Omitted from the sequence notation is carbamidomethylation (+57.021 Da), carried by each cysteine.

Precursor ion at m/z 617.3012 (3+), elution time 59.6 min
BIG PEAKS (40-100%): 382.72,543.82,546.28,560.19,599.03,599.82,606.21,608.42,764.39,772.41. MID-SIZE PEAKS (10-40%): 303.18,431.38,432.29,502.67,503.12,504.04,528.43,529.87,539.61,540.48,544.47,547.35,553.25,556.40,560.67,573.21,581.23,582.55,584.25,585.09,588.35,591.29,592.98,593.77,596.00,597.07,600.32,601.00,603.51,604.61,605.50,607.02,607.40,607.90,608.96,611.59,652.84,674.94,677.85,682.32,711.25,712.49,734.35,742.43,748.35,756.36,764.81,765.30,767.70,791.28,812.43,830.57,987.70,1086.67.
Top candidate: (-17.03)-QQQQLYSQVFADQQR
Assignment confidence: firm, 99%
Molecular formula: C80H120N24O27 | Precursor mass error: +3.4 ppm | Bonds covered: 7 of 14 | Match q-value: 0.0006 | Measured neutral mass: 1848.882 Da | Order not shown by the fragments: Q1-Q4, L5-Y6, S7-Q8, F10-A11, Q14-R15
Assignments: 303.18: y(2) | 382.72: y(6)++ | 431.38: y(3) | 432.29: y(7)++ | 543.82: b(9)++ | 546.28: y(4) | 591.29: b(5)-H2O | 600.32: y(5)-NH3 | 608.42: b(10)-H2O++ | 611.59: p-H2O+++ | 652.84: b(11)++ | 677.85: y(11)++ | 764.39: y(6) | 772.41: b(6) | 1086.67: b(9)

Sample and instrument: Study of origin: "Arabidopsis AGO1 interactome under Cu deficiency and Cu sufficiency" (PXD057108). The sample was obtained from Arabidopsis thaliana. The enzyme used for digestion was trypsin. The fragmentation method was CID, and the measurements were made on Orbitrap Fusion. Fragments were measured at unit resolution, so match them within 0.5 m/z.